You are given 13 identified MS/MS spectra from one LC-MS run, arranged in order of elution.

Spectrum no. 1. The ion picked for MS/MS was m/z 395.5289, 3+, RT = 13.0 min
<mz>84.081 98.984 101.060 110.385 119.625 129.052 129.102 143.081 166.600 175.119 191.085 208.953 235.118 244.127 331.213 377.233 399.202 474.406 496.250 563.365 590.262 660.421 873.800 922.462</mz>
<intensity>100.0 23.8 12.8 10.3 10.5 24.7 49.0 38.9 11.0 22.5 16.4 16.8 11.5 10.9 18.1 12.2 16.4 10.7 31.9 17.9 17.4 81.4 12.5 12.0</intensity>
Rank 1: SMDKQVPHDK 90%
Elemental formula: C49H81N15O17S; Calculated monoisotopic mass: 1183.5656 Da; Precursor neutral mass: 1183.565 Da
Assigned peaks: y_3 (399.202); y_4 (496.250); b_5 (590.262); y_1-H2O (129.102); y_2-H2O (244.127); a_2 (191.085); imm K-NH3 (84.081)

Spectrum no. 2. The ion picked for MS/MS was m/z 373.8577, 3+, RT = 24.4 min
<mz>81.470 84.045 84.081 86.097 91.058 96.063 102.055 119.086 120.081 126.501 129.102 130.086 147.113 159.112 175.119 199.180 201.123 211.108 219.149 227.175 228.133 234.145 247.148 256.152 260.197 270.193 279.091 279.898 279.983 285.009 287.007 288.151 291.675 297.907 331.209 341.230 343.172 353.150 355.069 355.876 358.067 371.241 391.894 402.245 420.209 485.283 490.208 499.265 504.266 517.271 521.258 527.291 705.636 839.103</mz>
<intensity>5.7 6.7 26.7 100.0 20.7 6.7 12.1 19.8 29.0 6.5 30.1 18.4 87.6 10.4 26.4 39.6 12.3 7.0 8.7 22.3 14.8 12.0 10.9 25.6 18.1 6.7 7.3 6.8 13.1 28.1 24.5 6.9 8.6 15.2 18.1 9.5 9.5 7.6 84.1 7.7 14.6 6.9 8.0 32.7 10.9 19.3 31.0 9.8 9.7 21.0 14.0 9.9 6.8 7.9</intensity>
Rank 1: ARDM(+15.99)IDAGVR 99%
Elemental formula: C44H78N16O16S; Calculated monoisotopic mass: 1118.5502 Da; Precursor neutral mass: 1118.551 Da
Assigned peaks: y_1 (175.119); y_3 (331.209); y_4 (402.245); y_5 (517.271); b_3 (343.172); b_4 (490.208); y_5-H2O (499.265); int(AGV) (228.133); imm L/I (86.097)

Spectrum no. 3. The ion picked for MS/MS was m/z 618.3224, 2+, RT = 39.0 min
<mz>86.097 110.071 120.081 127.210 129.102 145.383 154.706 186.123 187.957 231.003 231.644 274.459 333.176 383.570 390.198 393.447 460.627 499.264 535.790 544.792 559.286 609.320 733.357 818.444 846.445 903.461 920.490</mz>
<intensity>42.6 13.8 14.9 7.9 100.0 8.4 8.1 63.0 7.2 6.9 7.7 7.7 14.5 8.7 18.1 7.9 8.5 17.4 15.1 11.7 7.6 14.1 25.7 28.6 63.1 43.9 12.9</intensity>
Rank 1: RVQDSFIGKGE 99%
Elemental formula: C53H86N16O18; Calculated monoisotopic mass: 1234.6306 Da; Precursor neutral mass: 1234.630 Da
Assigned peaks: y_3 (333.176); y_4 (390.198); b_4 (499.264); b_6 (733.357); b_7 (846.445); b_8 (903.461); b_10 2+ (544.792); b_10-H2O 2+ (535.790); a_7 (818.444); p-H2O 2+ (609.320); int(GK) (186.123); imm L/I (86.097); imm F (120.081)

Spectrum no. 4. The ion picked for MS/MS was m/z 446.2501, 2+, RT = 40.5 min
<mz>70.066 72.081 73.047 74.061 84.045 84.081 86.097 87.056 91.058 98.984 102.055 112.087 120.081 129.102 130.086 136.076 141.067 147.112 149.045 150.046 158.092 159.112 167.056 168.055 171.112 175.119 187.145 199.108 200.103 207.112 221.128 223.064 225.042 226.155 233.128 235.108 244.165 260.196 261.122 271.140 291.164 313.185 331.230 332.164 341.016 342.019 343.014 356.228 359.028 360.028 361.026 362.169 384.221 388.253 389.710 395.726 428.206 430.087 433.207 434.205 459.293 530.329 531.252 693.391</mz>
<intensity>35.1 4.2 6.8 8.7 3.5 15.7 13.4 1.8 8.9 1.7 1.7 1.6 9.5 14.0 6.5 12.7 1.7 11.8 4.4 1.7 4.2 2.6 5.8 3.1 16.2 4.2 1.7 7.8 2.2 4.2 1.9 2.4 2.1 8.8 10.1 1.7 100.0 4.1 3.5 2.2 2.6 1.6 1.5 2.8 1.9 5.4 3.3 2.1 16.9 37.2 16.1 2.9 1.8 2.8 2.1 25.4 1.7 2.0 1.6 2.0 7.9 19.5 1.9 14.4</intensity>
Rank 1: TPYAAGALK 99%
Elemental formula: C41H66N10O12; Calculated monoisotopic mass: 890.4862 Da; Precursor neutral mass: 890.486 Da
Assigned peaks: y_1 (147.112); y_2 (260.196); y_3 (331.230); y_4 (388.253); y_5 (459.293); y_6 (530.329); y_7 (693.391); y_8 2+ (395.726); b_2 (199.108); b_3 (362.169); b_4 (433.207); y_1-H2O (129.102); y_1-NH3 (130.086); a_1 (74.061); a_2 (171.112); int(AAG) (200.103); int(AAGA) (271.140); int(AGAL) (313.185); int(PYAAGA) (531.252); imm P (70.066); imm K-NH3 (84.081); imm L/I (86.097); imm Y (136.076)

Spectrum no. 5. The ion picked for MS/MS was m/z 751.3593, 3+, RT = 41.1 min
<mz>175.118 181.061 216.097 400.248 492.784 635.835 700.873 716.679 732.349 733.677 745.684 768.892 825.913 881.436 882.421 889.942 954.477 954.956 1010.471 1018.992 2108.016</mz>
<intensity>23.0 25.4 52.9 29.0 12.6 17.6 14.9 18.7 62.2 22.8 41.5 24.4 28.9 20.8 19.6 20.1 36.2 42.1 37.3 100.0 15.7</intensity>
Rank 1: SQEEQNHEELNDQLQVRR 90%
Elemental formula: C90H146N32O36; Calculated monoisotopic mass: 2251.0577 Da; Precursor neutral mass: 2251.056 Da
Assigned peaks: y_1 (175.118); y_6 2+ (400.248); y_10 2+ (635.835); y_12 2+ (768.892); y_13 2+ (825.913); y_14 2+ (889.942); y_15 2+ (954.477); y_16 2+ (1018.992); b_2 (216.097); y_14-NH3 2+ (881.436); y_16-NH3 2+ (1010.471); p-NH3 3+ (745.684)

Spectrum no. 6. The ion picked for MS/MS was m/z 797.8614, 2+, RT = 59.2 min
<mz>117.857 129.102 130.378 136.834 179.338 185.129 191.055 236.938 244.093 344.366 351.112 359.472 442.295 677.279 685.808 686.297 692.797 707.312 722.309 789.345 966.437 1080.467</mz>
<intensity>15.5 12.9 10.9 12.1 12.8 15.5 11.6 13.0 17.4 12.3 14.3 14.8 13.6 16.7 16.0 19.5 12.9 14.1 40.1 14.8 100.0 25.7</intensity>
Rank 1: LASNENPFGC(+57.02)SEAAK 90%
Elemental formula: C66H103N19O25S; Calculated monoisotopic mass: 1593.7093 Da; Precursor neutral mass: 1593.708 Da
Assigned peaks: y_7 (722.309); y_9 (966.437); y_10 (1080.467); b_2 (185.129); y_1-H2O (129.102); p-NH3 2+ (789.345); int(NE) (244.093)

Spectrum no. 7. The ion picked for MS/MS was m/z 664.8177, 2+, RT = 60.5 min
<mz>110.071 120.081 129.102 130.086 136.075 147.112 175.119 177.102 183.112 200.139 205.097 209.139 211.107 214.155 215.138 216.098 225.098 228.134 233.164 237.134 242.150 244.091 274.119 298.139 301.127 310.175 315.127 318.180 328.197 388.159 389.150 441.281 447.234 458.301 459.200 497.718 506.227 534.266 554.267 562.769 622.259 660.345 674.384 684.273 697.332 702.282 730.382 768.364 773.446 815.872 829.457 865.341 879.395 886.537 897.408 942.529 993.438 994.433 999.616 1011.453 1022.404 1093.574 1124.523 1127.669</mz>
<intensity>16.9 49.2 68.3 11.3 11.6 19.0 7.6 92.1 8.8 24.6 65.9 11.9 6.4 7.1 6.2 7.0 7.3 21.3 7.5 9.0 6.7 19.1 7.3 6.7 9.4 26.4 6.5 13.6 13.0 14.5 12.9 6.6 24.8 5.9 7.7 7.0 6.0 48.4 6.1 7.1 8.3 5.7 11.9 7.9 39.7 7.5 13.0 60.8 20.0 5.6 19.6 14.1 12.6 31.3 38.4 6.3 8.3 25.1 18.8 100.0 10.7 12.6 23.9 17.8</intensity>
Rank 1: GFINEAYSHYK 99%
Elemental formula: C62H85N15O18; Calculated monoisotopic mass: 1327.6197 Da; Precursor neutral mass: 1327.621 Da
Assigned peaks: y_1 (147.112); y_2 (310.175); y_3 (447.234); y_4 (534.266); y_5 (697.332); y_6 (768.364); y_7 (897.408); y_8 (1011.453); y_8 2+ (506.227); y_9 (1124.523); y_9 2+ (562.769); b_2 (205.097); b_3 (318.180); y_1-H2O (129.102); y_1-NH3 (130.086); y_7-H2O (879.395); y_8-H2O (993.438); y_8-NH3 (994.433); y_8-NH3 2+ (497.718); a_2 (177.102); int(IN-CO) (200.139); int(NE-CO) (216.098); int(SH) (225.098); int(IN) (228.134); int(NE) (244.091); int(HY) (301.127); int(NEA) (315.127); int(YSH) (388.159); int(AYSH) (459.200); imm H (110.071); imm F (120.081); imm Y (136.075)

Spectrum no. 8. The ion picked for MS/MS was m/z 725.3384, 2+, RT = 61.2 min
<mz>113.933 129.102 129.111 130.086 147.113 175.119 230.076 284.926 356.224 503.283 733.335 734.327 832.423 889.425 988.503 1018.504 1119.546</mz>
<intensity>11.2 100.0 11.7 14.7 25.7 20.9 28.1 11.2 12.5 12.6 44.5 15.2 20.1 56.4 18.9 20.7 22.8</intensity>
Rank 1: GDGTTGEDITENLK 90%
Elemental formula: C58H96N16O27; Calculated monoisotopic mass: 1448.6631 Da; Precursor neutral mass: 1448.662 Da
Assigned peaks: y_1 (147.113); y_4 (503.283); y_9 (1018.504); y_10 (1119.546); b_3 (230.076); y_1-H2O (129.102); y_1-NH3 (130.086)

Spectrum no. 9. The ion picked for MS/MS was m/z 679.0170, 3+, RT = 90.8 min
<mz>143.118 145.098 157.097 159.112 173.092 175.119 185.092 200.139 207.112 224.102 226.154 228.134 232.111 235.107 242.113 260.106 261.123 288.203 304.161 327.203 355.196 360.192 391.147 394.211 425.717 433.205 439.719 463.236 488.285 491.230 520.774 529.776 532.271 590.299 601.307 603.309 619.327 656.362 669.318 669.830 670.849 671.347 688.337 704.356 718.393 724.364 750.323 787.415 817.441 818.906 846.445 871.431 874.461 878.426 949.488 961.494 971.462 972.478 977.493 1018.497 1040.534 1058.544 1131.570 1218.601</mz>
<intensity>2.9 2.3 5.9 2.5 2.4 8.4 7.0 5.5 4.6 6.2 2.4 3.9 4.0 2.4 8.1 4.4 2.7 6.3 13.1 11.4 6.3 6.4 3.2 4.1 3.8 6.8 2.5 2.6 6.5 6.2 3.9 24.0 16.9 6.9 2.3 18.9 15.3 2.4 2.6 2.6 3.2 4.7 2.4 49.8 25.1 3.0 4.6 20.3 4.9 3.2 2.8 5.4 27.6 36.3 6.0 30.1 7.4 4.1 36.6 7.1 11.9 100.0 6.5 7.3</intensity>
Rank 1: KPYVMVC(+57.02)VPSGITAVEER 99%
Elemental formula: C89H147N23O27S2; Calculated monoisotopic mass: 2034.0278 Da; Precursor neutral mass: 2034.029 Da
Assigned peaks: y_1 (175.119); y_2 (304.161); y_3 (433.205); y_4 (532.271); y_5 (603.309); y_6 (704.356); y_7 (817.441); y_8 (874.461); y_9 (961.494); y_10 (1058.544); y_10 2+ (529.776); b_2 (226.154); b_4 (488.285); b_5 (619.327); b_6 (718.393); b_7 (878.426); b_7 2+ (439.719); b_8 (977.493); b_11 (1218.601); y_10-H2O (1040.534); y_10-H2O 2+ (520.774); int(TA-CO) (145.098); int(PS-CO) (157.097); int(TA) (173.092); int(PS) (185.092); int(PSG-H2O) (224.102); int(VC(+57.02)-CO) (232.111); int(PSG) (242.113); int(VC(+57.02)) (260.106); int(PY) (261.123); int(PSGI) (355.196); int(PYV) (360.192); int(MVC(+57.02)) (391.147); int(PYVM) (491.230); int(PYVMV) (590.299)

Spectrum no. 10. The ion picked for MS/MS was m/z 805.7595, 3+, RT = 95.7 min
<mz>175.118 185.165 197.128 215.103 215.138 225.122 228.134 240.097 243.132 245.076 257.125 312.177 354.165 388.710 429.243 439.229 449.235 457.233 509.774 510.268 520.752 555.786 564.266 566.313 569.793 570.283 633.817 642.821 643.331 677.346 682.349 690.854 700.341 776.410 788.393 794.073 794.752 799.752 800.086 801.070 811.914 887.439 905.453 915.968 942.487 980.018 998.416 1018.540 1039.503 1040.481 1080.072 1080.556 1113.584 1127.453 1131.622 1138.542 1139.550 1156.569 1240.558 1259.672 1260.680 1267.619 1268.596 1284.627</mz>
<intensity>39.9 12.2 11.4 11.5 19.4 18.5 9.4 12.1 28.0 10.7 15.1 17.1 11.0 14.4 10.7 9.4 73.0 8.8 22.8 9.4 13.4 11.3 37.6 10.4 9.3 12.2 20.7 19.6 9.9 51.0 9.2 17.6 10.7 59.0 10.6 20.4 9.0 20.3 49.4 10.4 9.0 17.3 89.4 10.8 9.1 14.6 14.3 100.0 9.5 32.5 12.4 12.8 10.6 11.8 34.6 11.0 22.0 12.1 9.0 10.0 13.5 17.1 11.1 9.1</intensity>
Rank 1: QQSIKDIEDVQILEVIDHHR 99%
Elemental formula: C104H171N31O35; Calculated monoisotopic mass: 2414.2554 Da; Precursor neutral mass: 2414.257 Da
Assigned peaks: y_1 (175.118); y_2 (312.177); y_3 (449.235); y_3 2+ (225.122); y_4 (564.266); y_5 (677.346); y_6 (776.410); y_6 2+ (388.710); y_7 (905.453); y_8 (1018.540); y_8 2+ (509.774); y_9 (1131.622); y_9 2+ (566.313); y_10 (1259.672); y_15 2+ (915.968); y_16 2+ (980.018); y_18 2+ (1080.072); b_2 (257.125); b_4 (457.233); b_8 (942.487); b_10 (1156.569); b_11 (1284.627); b_11 2+ (642.821); y_7-H2O (887.439); b_2-NH3 (240.097); b_4-H2O (439.229); b_6-H2O (682.349); b_9-H2O (1039.503); b_9-NH3 (1040.481); b_9-NH3 2+ (520.752); b_10-NH3 (1139.550); b_10-H2O 2+ (569.793); b_10-NH3 2+ (570.283); b_11-NH3 (1267.619); b_11-H2O 2+ (633.817); b_12-NH3 2+ (690.854); b_14-NH3 2+ (811.914); a_4 (429.243); p-H2O 3+ (799.752); p-NH3 3+ (800.086); int(DV) (215.103); int(IE-CO) (215.138); int(VQ) (228.134); int(IE) (243.132); int(ED) (245.076); y_10 M+1 (1260.680)

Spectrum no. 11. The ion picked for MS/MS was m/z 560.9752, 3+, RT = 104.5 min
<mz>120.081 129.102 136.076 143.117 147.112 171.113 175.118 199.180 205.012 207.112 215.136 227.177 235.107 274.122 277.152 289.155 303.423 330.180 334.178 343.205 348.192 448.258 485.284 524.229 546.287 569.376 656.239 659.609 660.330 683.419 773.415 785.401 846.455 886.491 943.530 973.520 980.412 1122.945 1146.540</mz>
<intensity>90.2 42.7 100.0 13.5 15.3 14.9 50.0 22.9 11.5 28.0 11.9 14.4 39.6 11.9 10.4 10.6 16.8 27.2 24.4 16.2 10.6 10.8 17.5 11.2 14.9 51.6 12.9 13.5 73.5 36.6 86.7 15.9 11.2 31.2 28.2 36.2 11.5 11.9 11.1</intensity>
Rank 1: VAYLYQPYNPAILR 90%
Elemental formula: C81H121N19O20; Calculated monoisotopic mass: 1679.9035 Da; Precursor neutral mass: 1679.904 Da
Assigned peaks: y_1 (175.118); y_5 (569.376); y_6 (683.419); y_8 (943.530); b_2 (171.113); b_3 (334.178); a_2 (143.117); imm Y (136.076)
Likely also present: FSILNELER (2+), giving b_2 (235.107); b_3 (348.192); y_4 (546.287); y_5 (660.330); y_6 (773.415)

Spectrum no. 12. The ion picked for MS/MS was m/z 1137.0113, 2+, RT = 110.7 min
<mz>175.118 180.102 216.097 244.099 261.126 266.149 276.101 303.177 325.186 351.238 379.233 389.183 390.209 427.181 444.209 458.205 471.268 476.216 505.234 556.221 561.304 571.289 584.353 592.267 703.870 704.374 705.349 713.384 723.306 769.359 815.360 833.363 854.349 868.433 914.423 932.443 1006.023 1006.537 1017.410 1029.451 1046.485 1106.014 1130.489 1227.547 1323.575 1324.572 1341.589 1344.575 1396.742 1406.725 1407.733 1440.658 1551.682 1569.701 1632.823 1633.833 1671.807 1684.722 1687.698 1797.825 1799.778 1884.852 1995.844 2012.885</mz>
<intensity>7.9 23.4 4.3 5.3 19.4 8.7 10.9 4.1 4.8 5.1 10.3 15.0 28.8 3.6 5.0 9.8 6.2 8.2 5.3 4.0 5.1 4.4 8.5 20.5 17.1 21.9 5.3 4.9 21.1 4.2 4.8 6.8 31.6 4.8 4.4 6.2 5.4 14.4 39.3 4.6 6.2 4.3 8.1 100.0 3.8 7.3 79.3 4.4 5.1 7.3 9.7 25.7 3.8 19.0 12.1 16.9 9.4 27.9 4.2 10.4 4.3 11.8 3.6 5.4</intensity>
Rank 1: LM(+15.99)QSLDEVNPIYMMSDSGAR 99%
Elemental formula: C94H153N25O34S3; Calculated monoisotopic mass: 2272.0174 Da; Precursor neutral mass: 2272.008 Da
Assigned peaks: y_1 (175.118); y_3 (303.177); y_4 (390.209); y_5 (505.234); y_6 (592.267); y_7 (723.306); y_8 (854.349); y_9 (1017.410); y_10 (1130.489); y_11 (1227.547); y_12 (1341.589); y_13 (1440.658); y_14 (1569.701); y_15 (1684.722); y_16 (1797.825); y_17 (1884.852); y_18 (2012.885); b_2 (261.126); b_3 (389.183); b_4 (476.216); b_7 (833.363); b_8 (932.443); b_9 (1046.485); y_12-H2O (1323.575); y_12-NH3 (1324.572); y_14-H2O (1551.682); b_3-CH4SO (325.186); b_4-H2O (458.205); b_5-H2O (571.289); b_7-H2O (815.360); b_8-CH4SO (868.433); b_8-H2O (914.423); b_9-NH3 (1029.451); int(QS) (216.097); int(M(+15.99)Q) (276.101); int(QSLD) (444.209)

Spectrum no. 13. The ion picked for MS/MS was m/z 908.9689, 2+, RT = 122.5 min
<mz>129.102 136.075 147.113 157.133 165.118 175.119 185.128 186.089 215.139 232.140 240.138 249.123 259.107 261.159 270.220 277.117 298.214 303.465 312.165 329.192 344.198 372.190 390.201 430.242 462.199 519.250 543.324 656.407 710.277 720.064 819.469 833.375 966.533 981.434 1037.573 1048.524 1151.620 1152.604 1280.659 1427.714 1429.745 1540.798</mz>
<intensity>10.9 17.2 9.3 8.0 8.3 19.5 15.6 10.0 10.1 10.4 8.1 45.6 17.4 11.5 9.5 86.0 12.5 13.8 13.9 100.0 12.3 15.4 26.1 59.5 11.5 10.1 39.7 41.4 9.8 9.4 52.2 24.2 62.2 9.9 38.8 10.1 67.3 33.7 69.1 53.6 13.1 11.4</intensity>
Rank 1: EFLFENAFYILTPGR 99%
Elemental formula: C88H125N19O23; Calculated monoisotopic mass: 1815.9196 Da; Precursor neutral mass: 1815.923 Da
Assigned peaks: y_1 (175.119); y_2 (232.140); y_3 (329.192); y_4 (430.242); y_5 (543.324); y_6 (656.407); y_7 (819.469); y_8 (966.533); y_9 (1037.573); y_10 (1151.620); y_11 (1280.659); y_12 (1427.714); y_13 (1540.798); b_2 (277.117); b_3 (390.201); y_3-NH3 (312.165); b_2-H2O (259.107); b_3-H2O (372.190); b_7-H2O (833.375); b_8-NH3 (981.434); a_2 (249.123); int(NA) (186.089); int(LT) (215.139); int(FL) (261.159); int(FENA) (462.199); imm Y (136.075)

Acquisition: The sample under study is from Bacillus atrophaeus ATCC 9372. Sample details: strain: ATCC 9372; material: spores; extract: SDS-PAGE single band, trypsin digest. Protease: trypsin. The experiment used Q Exactive HF as its mass spectrometer.